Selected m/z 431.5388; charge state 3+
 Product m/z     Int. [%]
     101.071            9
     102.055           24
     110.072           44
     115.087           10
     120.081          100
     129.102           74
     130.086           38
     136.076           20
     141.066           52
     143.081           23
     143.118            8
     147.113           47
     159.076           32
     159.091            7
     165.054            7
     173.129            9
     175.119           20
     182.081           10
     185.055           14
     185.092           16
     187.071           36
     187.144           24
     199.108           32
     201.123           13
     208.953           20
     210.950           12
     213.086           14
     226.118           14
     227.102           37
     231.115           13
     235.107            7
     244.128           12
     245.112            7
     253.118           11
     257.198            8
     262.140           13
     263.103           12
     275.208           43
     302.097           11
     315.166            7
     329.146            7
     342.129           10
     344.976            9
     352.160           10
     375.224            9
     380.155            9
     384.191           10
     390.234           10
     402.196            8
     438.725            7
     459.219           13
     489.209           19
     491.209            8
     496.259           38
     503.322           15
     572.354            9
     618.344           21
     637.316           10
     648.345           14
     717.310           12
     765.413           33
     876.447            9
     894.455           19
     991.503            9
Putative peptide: ADDPEFDLDKK
Estimated confidence: firm
Other possibilities: none found
Formula: C56H85N13O22
Calculated monoisotopic mass: 1291.5932 Da
Matched intensity: 49%
Peak identities:
m/z 102.055: immonium E
m/z 120.081: immonium F
m/z 129.102: y(1)-H2O
m/z 130.086: y(1)-NH3
m/z 147.113: y(1)
m/z 159.076: a(2)
m/z 187.071: b(2)
m/z 257.198: y(2)-H2O
m/z 275.208: y(2)
m/z 302.097: b(3)
m/z 342.129: internal-DPE
m/z 390.234: y(3)
m/z 438.725: y(7)-H2O++
m/z 491.209: internal-FDLD
m/z 496.259: y(8)++
m/z 503.322: y(4)
m/z 618.344: y(5)
m/z 717.310: internal-PEFDLD
m/z 765.413: y(6)
m/z 876.447: y(7)-H2O
m/z 894.455: y(7)
m/z 991.503: y(8)

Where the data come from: organism=Drosophila melanogaster. Proteolytic enzyme: trypsin. Instrument: Q Exactive; fragmentation: HCD.